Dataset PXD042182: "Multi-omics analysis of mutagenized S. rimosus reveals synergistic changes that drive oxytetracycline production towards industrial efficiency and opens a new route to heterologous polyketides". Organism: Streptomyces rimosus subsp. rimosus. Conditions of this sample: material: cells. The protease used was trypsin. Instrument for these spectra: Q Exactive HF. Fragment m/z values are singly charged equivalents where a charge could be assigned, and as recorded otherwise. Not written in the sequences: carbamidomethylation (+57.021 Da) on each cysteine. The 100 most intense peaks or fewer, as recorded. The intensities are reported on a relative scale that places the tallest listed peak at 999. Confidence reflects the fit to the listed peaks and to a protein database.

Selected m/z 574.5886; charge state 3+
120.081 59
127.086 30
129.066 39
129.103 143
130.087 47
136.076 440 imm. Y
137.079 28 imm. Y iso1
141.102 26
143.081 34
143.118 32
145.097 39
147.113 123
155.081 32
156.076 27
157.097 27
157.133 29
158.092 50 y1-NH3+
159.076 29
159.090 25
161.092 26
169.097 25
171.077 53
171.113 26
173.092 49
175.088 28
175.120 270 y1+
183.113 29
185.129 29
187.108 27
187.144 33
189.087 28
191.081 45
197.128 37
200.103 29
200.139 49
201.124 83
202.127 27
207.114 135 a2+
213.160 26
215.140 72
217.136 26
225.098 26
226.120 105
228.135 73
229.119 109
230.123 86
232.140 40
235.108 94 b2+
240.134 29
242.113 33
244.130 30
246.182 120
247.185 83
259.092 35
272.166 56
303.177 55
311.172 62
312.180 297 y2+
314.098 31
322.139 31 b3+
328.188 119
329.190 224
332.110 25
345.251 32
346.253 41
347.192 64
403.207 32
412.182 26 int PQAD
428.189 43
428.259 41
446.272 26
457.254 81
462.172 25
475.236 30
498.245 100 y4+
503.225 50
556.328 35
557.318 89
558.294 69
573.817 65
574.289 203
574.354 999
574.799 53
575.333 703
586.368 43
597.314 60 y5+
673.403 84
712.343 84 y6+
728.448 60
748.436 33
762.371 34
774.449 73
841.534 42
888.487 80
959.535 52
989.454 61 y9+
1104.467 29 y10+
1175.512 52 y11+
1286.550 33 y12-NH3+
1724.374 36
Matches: {"YASPQADGGYDVADHR": "very strong, 99%"}
Mass error: -0.1 ppm; Share of listed intensity explained: 23%; Backbone bonds with an ion: 10 of 15; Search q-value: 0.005; Source protein: Oligo-1,6-glucosidase (malL2, A0ABY3Z7R1); Location: 72-87; Organism: Streptomyces rimosus; Order taken from the database: Y1-A2, P4-Q5, G8-Y10, A13-D14